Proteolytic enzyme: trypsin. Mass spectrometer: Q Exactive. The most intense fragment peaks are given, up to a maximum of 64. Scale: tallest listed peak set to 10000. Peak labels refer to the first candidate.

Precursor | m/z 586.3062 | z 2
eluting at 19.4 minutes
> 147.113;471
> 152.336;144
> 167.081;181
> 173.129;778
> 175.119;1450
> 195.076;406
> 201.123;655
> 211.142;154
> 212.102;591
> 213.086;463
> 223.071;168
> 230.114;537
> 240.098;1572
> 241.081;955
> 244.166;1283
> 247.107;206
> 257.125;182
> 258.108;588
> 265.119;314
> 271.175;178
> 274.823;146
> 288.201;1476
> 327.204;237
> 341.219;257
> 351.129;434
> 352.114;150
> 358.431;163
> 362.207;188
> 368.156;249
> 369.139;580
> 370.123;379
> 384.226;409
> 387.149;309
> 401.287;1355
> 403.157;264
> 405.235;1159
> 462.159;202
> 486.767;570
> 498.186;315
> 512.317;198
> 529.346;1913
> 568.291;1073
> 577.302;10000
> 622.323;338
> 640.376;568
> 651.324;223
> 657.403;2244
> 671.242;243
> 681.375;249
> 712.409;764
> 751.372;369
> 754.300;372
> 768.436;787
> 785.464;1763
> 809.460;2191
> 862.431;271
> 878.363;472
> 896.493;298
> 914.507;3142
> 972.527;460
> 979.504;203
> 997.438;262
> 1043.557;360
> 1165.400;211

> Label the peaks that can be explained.
175.119: y1 +R
288.201: y2 +L
401.287: y3 +L
529.346: y4 +Q
657.403: y5 +Q
785.464: y6 +Q
914.507: y7 +E
258.108: b2 +QE
387.149: b3 +E
271.175: y2-NH3
512.317: y4-NH3
640.376: y5-NH3
768.436: y6-NH3
896.493: y7-H2O
240.098: b2-H2O
241.081: b2-NH3
369.139: b3-H2O
370.123: b3-NH3
498.186: b4-NH3
754.300: b6-NH3
230.114: a2
577.302: parent-H2O++
257.125: internal-QQ

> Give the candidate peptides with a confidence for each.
{"QEEQQQLLR": "99%"}

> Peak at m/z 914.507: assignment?
It is y7 at m/z 914.507: the last 7 residues (EQQQLLR), charge 1+.

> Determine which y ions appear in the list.
y1, y2, y3, y4, y5, y6 and y7.

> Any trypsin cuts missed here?
No missed cleavages.

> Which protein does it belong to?
Protein ESSENTIAL FOR POTEXVIRUS ACCUMULATION 1 (EXA1, Q9FMM3), residues 884 to 892 (not unique: other genes encoding it, 4).